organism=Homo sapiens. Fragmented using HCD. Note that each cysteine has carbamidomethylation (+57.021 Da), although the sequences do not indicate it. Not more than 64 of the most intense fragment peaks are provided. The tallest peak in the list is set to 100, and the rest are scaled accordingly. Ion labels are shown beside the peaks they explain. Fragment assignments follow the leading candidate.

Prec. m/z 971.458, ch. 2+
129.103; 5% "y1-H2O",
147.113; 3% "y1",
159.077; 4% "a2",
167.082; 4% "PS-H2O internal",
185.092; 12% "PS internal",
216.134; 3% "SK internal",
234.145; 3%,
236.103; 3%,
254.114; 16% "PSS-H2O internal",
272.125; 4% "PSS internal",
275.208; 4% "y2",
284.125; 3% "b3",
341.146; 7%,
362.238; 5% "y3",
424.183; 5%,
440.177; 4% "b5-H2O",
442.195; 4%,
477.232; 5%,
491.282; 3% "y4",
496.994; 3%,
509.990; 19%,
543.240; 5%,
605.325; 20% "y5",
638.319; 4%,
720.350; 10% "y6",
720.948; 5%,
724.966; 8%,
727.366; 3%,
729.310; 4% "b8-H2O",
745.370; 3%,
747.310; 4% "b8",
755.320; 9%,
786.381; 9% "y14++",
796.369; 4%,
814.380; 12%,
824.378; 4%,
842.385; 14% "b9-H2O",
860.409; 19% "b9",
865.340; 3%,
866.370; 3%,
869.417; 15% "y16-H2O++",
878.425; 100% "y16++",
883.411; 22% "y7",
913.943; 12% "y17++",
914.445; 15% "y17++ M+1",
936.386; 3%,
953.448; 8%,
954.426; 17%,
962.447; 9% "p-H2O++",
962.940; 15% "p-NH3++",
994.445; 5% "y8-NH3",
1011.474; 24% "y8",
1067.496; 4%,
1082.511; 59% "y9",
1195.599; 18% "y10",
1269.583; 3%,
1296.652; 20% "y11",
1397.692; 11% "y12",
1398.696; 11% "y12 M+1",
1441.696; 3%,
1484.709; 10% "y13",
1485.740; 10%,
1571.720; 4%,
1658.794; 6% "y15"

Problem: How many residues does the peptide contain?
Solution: A total of 18 residues.

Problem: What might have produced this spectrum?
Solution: DAPSSSTTLAQYDNESKK
Match confidence: near certain
Could also be: none close

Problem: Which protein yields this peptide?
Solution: Cytoplasmic tyrosine-protein kinase BMX (BMX, P51813), residues 183 to 200.

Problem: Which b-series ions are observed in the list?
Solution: b3, b8 and b9.

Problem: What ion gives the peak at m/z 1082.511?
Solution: The identity of the m/z 1082.511 peak is y9: the last 9 residues (AQYDNESKK), charge 1+.